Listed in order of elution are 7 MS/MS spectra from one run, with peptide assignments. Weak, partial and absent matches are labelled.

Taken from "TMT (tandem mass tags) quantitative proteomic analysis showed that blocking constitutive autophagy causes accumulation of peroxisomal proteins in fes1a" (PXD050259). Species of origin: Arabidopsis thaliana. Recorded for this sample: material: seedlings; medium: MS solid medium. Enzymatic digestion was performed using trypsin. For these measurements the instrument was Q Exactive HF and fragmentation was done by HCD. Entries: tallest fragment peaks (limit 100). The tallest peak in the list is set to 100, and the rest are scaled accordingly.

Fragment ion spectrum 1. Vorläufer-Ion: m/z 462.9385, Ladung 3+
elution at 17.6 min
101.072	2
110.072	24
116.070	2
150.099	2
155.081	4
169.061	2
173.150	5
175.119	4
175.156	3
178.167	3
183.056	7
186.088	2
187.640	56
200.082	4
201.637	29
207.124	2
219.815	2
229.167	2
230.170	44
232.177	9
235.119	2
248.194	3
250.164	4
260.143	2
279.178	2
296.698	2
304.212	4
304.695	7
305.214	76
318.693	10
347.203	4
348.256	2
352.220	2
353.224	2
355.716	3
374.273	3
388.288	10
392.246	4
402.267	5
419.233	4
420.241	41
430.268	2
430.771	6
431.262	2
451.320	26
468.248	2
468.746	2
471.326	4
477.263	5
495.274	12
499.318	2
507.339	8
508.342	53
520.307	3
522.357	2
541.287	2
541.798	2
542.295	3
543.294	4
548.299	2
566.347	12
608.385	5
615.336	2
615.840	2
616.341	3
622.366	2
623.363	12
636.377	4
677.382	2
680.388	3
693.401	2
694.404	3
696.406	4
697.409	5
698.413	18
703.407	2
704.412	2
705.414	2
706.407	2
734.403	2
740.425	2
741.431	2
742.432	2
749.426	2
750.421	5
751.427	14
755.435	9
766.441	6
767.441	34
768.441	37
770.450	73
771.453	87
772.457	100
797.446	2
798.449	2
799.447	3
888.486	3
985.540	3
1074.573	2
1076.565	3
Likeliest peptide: [TMTpro]-PPHGQDK[TMTpro] [highly likely, 90%]
Mods: a TMTpro tag on the N-terminus and a TMTpro tag on K7 | Observed mass: 1385.794 Da | Order not shown by the fragments: none
Assigned peaks:
| m/z | ion |
|---|---|
| 305.214 | cleaved tag |
| 451.320 | y1 |
| 110.072 | immonium H |
| 751.427 | y4 |
| 566.347 | y2 |
| 318.693 | b3++ |
| 402.267 | b1 |
| 608.385 | a3 |
| 471.326 | a2 |
| 347.203 | b4++ |
| 636.377 | b3 |
| 985.540 | y6 |
| 374.273 | a1 |
| 888.486 | y5 |
| 694.404 | y3 |
| 468.746 | b6++ |
| 677.382 | y3-NH3 |
| 734.403 | y4-NH3 |
| 693.401 | b4 |
| 101.072 | immonium Q |
| 499.318 | b2 |

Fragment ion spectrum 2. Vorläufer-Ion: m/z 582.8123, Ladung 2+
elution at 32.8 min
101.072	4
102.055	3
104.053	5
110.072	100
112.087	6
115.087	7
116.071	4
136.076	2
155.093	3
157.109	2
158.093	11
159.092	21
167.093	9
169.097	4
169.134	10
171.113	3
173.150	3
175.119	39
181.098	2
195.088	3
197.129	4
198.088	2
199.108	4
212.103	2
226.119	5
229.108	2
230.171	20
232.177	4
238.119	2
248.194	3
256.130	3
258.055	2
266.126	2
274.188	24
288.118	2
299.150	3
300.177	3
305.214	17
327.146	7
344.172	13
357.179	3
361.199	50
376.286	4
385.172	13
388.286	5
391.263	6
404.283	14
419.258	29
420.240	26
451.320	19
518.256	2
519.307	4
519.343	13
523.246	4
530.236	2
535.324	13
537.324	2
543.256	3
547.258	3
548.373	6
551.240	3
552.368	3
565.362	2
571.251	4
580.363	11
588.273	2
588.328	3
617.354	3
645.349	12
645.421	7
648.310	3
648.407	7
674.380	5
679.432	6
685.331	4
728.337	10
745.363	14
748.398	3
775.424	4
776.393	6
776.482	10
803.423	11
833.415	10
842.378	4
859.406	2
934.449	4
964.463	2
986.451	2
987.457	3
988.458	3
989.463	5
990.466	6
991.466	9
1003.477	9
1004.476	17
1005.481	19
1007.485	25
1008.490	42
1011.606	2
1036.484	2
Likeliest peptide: [TMTpro]-NPTGEWR via the M+1 peak [almost certain, 99%]
Mods: a TMTpro tag on the N-terminus | Observed mass: 1163.610 Da (M+1 peak) | Order not shown by the fragments: none
Assigned peaks:
| m/z | ion |
|---|---|
| 361.199 | y2 |
| 175.119 | y1 |
| 419.258 | b1 |
| 159.092 | immonium W |
| 305.214 | cleaved tag |
| 745.363 | y6 |
| 344.172 | y2-NH3 |
| 385.172 | internal PTGE |
| 158.093 | y1-NH3 |
| 803.423 | b5 |
| 728.337 | y6-NH3 |
| 391.263 | a1 |
| 112.087 | immonium R-NH3 |
| 674.380 | b4 |
| 571.251 | internal PTGEW |
| 775.424 | a5 |
| 547.258 | y4 |
| 102.055 | immonium E |
| 617.354 | b3 |
| 648.310 | y5 |
| 256.130 | internal PTG |
| 288.118 | internal TGE |
| 157.109 | y1-H2O |
| 530.236 | y4-NH3 |
| 238.119 | internal PTG-H2O |

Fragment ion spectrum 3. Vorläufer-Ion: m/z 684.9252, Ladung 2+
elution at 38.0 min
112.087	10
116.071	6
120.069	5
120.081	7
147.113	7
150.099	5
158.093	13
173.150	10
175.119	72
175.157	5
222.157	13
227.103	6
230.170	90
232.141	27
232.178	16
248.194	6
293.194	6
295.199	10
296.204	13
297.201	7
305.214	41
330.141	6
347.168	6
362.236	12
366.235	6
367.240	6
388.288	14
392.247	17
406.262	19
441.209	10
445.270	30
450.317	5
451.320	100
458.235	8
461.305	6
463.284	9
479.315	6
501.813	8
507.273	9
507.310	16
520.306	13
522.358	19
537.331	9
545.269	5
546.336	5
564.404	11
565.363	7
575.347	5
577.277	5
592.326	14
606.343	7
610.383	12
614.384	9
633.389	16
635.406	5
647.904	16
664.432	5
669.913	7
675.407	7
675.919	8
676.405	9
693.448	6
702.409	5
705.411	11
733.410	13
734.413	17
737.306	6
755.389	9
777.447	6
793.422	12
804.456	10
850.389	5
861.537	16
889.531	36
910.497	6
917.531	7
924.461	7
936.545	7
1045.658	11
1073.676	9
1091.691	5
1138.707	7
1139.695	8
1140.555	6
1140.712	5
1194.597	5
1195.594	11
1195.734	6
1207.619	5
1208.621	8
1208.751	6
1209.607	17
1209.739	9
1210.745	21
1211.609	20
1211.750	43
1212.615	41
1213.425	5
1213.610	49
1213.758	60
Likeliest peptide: [TMTpro]-TTPAEIK[TMTpro] via the M+1 peak [less likely, 25%]
Observed mass: 1367.836 Da (M+1 peak)
Assigned peaks:
| m/z | ion |
|---|---|
| 451.320 | y1 |
| 305.214 | cleaved tag |
| 889.531 | a6 |
| 406.262 | b1 |
| 507.310 | b2 |
| 861.537 | y5 |
| 564.404 | y2 |
| 676.405 | b4 isotope |
| 675.407 | b4 |
| 917.531 | b6 |
| 479.315 | a2 |
| 693.448 | y3 |

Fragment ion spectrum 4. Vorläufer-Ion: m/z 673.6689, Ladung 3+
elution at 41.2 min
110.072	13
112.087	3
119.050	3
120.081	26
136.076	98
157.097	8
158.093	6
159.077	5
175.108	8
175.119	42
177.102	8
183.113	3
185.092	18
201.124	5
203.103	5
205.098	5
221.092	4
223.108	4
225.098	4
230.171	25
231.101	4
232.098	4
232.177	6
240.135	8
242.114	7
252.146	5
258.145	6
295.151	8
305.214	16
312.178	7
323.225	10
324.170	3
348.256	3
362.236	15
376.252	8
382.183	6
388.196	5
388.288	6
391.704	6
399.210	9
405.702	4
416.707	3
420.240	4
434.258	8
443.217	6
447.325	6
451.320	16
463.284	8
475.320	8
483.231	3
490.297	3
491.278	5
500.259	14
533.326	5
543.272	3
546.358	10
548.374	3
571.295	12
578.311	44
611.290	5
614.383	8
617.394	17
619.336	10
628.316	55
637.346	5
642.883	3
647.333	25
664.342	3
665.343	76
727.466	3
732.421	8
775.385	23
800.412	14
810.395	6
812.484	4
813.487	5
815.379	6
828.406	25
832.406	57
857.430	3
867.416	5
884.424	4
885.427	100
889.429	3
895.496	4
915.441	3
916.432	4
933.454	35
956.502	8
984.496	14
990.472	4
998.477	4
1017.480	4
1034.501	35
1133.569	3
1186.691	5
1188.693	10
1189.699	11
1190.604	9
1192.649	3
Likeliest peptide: [TMTpro]-GTDSYGVTTGFGATSHR via the M+1 peak [almost certain, 99%]
Mods: a TMTpro tag on the N-terminus | Observed mass: 2017.985 Da (M+1 peak) | Order not shown by the fragments: none
Assigned peaks:
| m/z | ion |
|---|---|
| 885.427 | b6 |
| 136.076 | immonium Y |
| 665.343 | b4 |
| 832.406 | y8 |
| 628.316 | y6 |
| 578.311 | b3 |
| 175.119 | y1 |
| 1034.501 | y10 |
| 933.454 | y9 |
| 120.081 | immonium F |
| 647.333 | b4-H2O |
| 828.406 | b5 |
| 775.385 | y7 |
| 185.092 | internal TT-H2O |
| 305.214 | cleaved tag |
| 362.236 | b1 |
| 500.259 | y4 |
| 984.496 | b7 |
| 800.412 | a5 |
| 110.072 | immonium H |
| 571.295 | y5 |
| 399.210 | y3 |
| 463.284 | b2 |
| 240.135 | internal GVT-H2O |
| 157.097 | internal GV |
| 956.502 | a7 |
| 175.108 | internal TT-CO |
| 177.102 | internal GF-CO |
| 295.151 | y2-NH3 |
| 312.178 | y2 |
| 258.145 | internal GVT |
| 158.093 | y1-NH3 |
| 810.395 | b5-H2O |
| 815.379 | y8-NH3 |
| 382.183 | y3-NH3 |
| 201.124 | internal VT |
| 611.290 | y6-NH3 |
| 637.346 | a4 |
| 205.098 | internal GF |
| 867.416 | b6-H2O |
| 388.196 | y7++ |
| 159.077 | internal TG |
| 203.103 | internal TT |
| 225.098 | internal SH |
| 916.432 | y9-NH3 |
| 1017.480 | y10-NH3 |
| 221.092 | internal YG |
| 483.231 | y4-NH3 |
| 112.087 | immonium R-NH3 |
| 857.430 | a6 |
| 915.441 | y9-H2O |
| 1133.569 | y11 |
| 183.113 | internal VT-H2O |
| 416.707 | y8++ |

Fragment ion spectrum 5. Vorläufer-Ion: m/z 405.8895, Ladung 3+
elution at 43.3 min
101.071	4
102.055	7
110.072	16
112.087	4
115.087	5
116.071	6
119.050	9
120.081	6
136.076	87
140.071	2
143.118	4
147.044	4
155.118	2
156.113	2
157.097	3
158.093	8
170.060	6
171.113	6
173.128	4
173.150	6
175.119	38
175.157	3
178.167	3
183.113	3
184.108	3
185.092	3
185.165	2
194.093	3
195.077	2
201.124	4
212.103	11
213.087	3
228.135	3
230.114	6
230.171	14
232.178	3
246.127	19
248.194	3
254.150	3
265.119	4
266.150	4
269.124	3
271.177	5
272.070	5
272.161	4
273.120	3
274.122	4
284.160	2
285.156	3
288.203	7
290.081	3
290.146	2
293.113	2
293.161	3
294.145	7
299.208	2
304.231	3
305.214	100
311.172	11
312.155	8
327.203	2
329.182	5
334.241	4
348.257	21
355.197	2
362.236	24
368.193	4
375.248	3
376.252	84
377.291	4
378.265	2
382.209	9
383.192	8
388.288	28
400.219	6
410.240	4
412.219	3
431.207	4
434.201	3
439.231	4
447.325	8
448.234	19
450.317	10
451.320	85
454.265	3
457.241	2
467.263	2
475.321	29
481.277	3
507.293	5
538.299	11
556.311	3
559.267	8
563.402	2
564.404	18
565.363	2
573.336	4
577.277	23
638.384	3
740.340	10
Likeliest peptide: [TMTpro]-AVYEC[Carbamidomethyl]LR via the M+1 peak [almost certain, 99%]
Mods: a TMTpro tag on the N-terminus and carbamidomethylation on C5 | Observed mass: 1214.647 Da (M+1 peak) | Order not shown by the fragments: none
Assigned peaks:
| m/z | ion |
|---|---|
| 305.214 | cleaved tag |
| 136.076 | immonium Y |
| 376.252 | b1 |
| 175.119 | y1 |
| 475.321 | b2 |
| 577.277 | y4 |
| 348.257 | a1 |
| 448.234 | y3 |
| 740.340 | y5 |
| 559.267 | y4-H2O |
| 447.325 | a2 |
| 158.093 | y1-NH3 |
| 102.055 | immonium E |
| 288.203 | y2 |
| 271.177 | y2-NH3 |
| 112.087 | immonium R-NH3 |
| 431.207 | y3-NH3 |
| 638.384 | b3 |

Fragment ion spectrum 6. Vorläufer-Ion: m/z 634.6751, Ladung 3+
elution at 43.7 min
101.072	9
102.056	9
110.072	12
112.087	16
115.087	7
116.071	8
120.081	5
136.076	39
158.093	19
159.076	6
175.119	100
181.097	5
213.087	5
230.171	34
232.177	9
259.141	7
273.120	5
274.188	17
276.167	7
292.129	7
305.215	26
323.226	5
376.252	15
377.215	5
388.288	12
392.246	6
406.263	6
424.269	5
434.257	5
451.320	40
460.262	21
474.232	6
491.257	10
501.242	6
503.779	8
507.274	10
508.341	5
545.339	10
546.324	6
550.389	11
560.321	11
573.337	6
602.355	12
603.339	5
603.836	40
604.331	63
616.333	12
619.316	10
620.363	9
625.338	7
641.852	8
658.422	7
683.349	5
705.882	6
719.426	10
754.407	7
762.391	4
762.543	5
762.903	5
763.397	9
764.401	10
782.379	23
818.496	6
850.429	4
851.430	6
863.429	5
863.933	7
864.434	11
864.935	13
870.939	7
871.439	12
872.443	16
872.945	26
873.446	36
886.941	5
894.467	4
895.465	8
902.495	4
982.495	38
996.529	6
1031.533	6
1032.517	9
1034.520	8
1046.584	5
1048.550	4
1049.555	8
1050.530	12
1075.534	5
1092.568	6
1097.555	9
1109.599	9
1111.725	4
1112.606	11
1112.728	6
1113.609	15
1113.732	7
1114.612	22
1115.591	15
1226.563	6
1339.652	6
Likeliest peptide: [TMTpro]-TRLEDSIYQNTTR via the M+1 peak [almost certain, 99%]
Mods: a TMTpro tag on the N-terminus | Observed mass: 1901.003 Da (M+1 peak) | Order not shown by the fragments: E4-D5
Assigned peaks:
| m/z | ion |
|---|---|
| 175.119 | y1 |
| 136.076 | immonium Y |
| 982.495 | y8 |
| 305.215 | cleaved tag |
| 782.379 | y6 |
| 460.262 | b5++ |
| 158.093 | y1-NH3 |
| 112.087 | immonium R-NH3 |
| 560.321 | b7++ |
| 619.316 | y5 |
| 491.257 | y4 |
| 545.339 | b2-NH3 |
| 763.397 | b10++ isotope |
| 102.056 | immonium E |
| 101.072 | immonium Q |
| 641.852 | b8++ |
| 895.465 | y7 |
| 503.779 | b6++ |
| 658.422 | b3-NH3 |
| 276.167 | y2 |
| 259.141 | y2-NH3 |
| 705.882 | b9++ |
| 406.263 | b1 |
| 1339.652 | y11 |
| 1226.563 | y10 |
| 474.232 | y4-NH3 |
| 762.903 | b10++ |
| 377.215 | y3 |
| 902.495 | b5-NH3 |

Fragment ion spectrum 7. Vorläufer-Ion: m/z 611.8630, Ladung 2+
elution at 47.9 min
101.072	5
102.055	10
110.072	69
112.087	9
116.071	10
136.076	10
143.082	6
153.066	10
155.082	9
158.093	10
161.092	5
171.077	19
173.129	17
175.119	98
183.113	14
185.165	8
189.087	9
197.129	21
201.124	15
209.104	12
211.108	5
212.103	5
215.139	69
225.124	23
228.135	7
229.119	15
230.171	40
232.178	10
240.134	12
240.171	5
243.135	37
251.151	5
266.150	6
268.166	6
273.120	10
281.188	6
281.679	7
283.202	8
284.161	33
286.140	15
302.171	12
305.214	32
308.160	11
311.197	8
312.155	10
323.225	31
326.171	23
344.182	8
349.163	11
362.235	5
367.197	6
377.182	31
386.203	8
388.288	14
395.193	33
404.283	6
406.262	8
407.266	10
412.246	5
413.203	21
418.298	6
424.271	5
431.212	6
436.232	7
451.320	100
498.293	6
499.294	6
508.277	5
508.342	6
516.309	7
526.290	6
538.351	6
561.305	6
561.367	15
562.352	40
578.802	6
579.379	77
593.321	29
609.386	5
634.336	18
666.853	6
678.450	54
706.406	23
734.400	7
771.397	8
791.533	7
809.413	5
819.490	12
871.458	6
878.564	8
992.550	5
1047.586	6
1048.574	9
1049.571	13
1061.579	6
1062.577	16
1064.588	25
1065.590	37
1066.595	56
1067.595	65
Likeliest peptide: [TMTpro]-SSNILLDR via the M+1 peak [about even, 50%]
Observed mass: 1221.711 Da (M+1 peak)
Assigned peaks:
| m/z | ion |
|---|---|
| 175.119 | y1 |
| 305.214 | cleaved tag |
| 593.321 | b3 |
| 706.406 | b4 |
| 819.490 | b5 |
| 158.093 | y1-NH3 |
| 273.120 | y2-NH3 |
| 112.087 | immonium R-NH3 |
| 386.203 | y3-NH3 |
| 516.309 | y4 |